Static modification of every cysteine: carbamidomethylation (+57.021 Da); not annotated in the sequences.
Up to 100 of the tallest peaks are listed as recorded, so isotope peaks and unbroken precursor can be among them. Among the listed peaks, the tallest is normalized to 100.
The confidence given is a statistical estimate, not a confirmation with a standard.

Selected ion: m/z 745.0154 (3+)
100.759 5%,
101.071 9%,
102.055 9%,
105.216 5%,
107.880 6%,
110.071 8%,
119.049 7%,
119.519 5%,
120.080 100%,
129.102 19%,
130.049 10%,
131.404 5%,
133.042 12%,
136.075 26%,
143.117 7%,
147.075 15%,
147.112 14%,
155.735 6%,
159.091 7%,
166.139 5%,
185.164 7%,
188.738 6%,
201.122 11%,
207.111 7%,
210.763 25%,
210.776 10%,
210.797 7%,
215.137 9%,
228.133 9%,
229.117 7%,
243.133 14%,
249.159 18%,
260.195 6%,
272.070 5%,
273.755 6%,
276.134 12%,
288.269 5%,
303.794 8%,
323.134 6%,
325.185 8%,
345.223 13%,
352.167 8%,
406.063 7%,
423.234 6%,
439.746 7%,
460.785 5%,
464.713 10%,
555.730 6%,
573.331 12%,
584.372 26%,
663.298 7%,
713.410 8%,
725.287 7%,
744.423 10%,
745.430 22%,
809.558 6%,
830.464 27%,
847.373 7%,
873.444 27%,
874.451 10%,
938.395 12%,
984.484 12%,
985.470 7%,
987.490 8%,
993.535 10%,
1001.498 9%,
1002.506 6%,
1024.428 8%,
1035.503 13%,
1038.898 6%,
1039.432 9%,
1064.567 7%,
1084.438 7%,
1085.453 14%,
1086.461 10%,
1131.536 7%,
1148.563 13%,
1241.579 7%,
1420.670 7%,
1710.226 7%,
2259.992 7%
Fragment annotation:
- y1, 147.112
- y2, 260.195
- y5, 584.372
- y6, 713.410
- y7, 873.444
- y8, 1001.498
- y9, 1148.563
- b7, 938.395
- b8, 1085.453
- y1-H2O, 129.102
- y8-NH3, 984.484
- y9-NH3, 1131.536
- a2, 249.159
- int PNL, 325.185
- imm(Q), 101.071
- imm(E), 102.055
- imm(F), 120.080
- imm(C(cam)), 133.042
- imm(Y), 136.075
- y7 M+1, 874.451
- y8 M+1, 1002.506
- b8 M+1, 1086.461
Interpretation: YIKDEECFFQCEPNLIK - very strong
Mods: only the fixed ones
Monoisotopic mass: 2232.0231 Da
Error: +0.6 ppm
Matched intensity: 43%
From protein: Folate receptor gamma-like (LOC116300011, A0A6P8IER8)
Protein positions: 95-111
Neutral mass: 2232.024 Da

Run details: The sample originates from Actinia fragacea. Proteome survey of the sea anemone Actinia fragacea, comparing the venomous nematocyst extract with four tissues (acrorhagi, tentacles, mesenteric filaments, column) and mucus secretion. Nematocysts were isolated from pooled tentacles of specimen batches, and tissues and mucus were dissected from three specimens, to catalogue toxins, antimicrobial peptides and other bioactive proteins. Recorded for this sample: extract: SDT buffer protein extract, trypsin digest. enzyme=trypsin. The instrument was Q Exactive HF.